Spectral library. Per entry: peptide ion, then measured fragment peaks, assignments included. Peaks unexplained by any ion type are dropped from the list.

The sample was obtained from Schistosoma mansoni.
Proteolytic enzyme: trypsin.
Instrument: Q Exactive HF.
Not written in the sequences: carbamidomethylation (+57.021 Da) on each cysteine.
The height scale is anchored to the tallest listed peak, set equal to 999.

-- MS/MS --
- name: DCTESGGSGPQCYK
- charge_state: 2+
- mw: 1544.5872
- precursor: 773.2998
129.102	45 "y1-H2O",
130.086	45 "y1-NH3",
133.043	21 "C(cam) immonium",
147.113	56 "y1",
203.103	60 "TE-CO internal",
213.087	36 "TE-H2O internal",
226.119	62 "PQ internal",
231.097	70 "TE internal",
248.070	82 "a2",
276.064	296 "b2",
283.139	26 "GPQ internal",
300.119	35 "TES-H2O internal",
310.175	98 "y2",
318.130	28 "TES internal",
359.101	118 "b3-H2O",
370.172	19 "SGPQ internal",
377.113	70 "b3",
386.150	28 "PQC internal",
470.205	316 "y3",
488.145	39 "b4-H2O",
581.235	25 "y4-NH3",
695.317	298 "y5",
752.338	464 "y6",
839.368	254 "y7",
896.390	308 "y8",
953.412	705 "y9",
1022.439	99 "y10-H2O",
1040.445	999 "y10",
1151.478	136 "y11-H2O",
1169.489	339 "y11",
1252.517	34 "y12-H2O",
1270.534	450 "y12"
Confidence in the match: high

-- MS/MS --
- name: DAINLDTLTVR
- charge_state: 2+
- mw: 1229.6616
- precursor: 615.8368
86.097	786 "L/I immonium",
87.056	18 "N immonium",
88.039	44 "a1",
159.076	98 "a2",
173.128	19 "TV-CO internal",
175.118	90 "y1",
183.112	97 "TV-H2O internal",
187.071	119 "b2",
200.139	115 "IN-CO internal",
201.123	21 "TV internal",
228.134	138 "IN internal",
257.160	22 "y2-NH3",
274.186	19 "y2",
282.145	24 "b3-H2O",
300.155	56 "b3",
343.163	16 "NLD internal",
358.205	16 "y3-NH3",
375.235	51 "y3",
414.199	58 "b4",
488.320	23 "y4",
589.365	488 "y5",
686.385	19 "y6-H2O",
704.392	517 "y6",
817.476	402 "y7",
914.495	138 "y8-NH3",
931.518	999 "y8",
1044.606	51 "y9"
Confidence in the match: high

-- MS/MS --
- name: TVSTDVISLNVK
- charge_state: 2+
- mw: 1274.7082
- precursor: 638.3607
130.086	21 "y1-NH3",
147.113	70 "y1",
173.128	999 "a2",
183.112	27 "b2-H2O",
201.123	242 "b2",
286.103	35 "STD-H2O internal",
304.114	38 "STD internal",
315.166	40 "SLN internal",
343.196	27 "y3-NH3",
360.223	43 "y3",
403.181	49 "VSTD internal",
414.234	20 "SLNV internal",
473.308	82 "y4",
560.340	243 "y5",
673.421	190 "y6",
772.494	150 "y7",
887.520	99 "y8",
988.561	46 "y9",
1075.598	507 "y10"
Confidence in the match: high